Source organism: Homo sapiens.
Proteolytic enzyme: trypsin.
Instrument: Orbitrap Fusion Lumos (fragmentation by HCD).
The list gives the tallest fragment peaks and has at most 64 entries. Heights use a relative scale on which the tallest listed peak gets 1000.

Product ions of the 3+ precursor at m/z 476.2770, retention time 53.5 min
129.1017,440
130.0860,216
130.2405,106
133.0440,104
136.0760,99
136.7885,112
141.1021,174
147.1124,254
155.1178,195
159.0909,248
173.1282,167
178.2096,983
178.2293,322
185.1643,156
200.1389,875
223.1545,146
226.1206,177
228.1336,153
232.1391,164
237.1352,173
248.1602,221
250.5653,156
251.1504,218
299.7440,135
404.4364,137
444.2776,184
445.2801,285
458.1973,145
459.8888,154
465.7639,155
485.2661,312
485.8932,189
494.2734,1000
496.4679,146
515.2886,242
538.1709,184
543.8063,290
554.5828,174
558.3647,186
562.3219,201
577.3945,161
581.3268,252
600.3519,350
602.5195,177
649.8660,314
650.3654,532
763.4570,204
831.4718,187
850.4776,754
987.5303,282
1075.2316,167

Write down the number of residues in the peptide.
Number of residues: 11.

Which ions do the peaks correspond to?
y1-H2O (129.1017); y1-NH3 (130.0860); y1 (147.1124); a2 (200.1389); b2 (228.1336); y7-H2O++ (485.2661); y7++ (494.2734); y8++ (543.8063); y9++ (600.3519); y4 (650.3654); y5 (763.4570); y6 (850.4776); y7 (987.5303)

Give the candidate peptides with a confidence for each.
NILVHSLNK[GG]FK
Probability: 99%

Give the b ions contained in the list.
b2.

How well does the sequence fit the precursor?
The error is 0.0 ppm relative to the theoretical m/z of 476.2770.

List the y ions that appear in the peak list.
y1, y4, y5, y6, y7, y8 and y9.